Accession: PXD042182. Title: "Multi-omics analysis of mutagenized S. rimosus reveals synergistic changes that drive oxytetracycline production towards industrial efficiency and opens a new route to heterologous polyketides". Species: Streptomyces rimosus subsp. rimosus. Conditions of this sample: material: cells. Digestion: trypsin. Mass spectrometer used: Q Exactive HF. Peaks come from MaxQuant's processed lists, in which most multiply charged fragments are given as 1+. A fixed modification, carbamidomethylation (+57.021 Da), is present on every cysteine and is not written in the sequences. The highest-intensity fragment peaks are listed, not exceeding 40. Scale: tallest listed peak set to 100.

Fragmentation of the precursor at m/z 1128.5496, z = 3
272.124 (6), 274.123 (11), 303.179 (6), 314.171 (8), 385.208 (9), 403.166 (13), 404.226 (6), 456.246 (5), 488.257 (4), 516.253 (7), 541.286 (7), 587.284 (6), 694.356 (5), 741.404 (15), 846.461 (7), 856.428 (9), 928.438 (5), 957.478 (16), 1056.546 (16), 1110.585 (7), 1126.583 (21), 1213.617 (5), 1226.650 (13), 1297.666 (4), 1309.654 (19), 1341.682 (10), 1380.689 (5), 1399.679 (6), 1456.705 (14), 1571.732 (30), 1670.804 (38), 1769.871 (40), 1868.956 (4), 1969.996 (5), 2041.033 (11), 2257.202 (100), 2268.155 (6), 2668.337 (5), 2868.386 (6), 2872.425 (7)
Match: MAAELAEDEGVQVATVVVDDDVAVTDSLHTAGR (very high)
Explained intensity: 62%
Bond coverage: 22 of 32
Species: Streptomyces rimosus
Stretches of unproven order: M1-A3, D8-V11, Q12-V13, V22-A23, S27-L28, A31-R33
Labelled peaks:
272.124 6 internal AAE
274.123 11 b3
303.179 6 y3
314.171 8 internal AEL
385.208 9 internal AAEL
403.166 13 b4
404.226 6 y4
456.246 5 unknown
488.257 4 a5
516.253 7 b5
541.286 7 y5
587.284 6 b6
694.356 5 unknown
741.404 15 y7
846.461 7 unknown
856.428 9 y8
928.438 5 unknown
957.478 16 y9
1056.546 16 y10
1110.585 7 unknown
1126.583 21 unknown
1213.617 5 unknown
1226.650 13 y12
1297.666 4 unknown
1309.654 19 unknown
1341.682 10 y13
1380.689 5 unknown
1399.679 6 unknown
1456.705 14 y14
1571.732 30 y15
1670.804 38 y16
1769.871 40 y17
1868.956 4 y18
1969.996 5 y19
2041.033 11 y20
2257.202 100 unknown
2268.155 6 y22
2668.337 5 y26
2868.386 6 y28
2872.425 7 unknown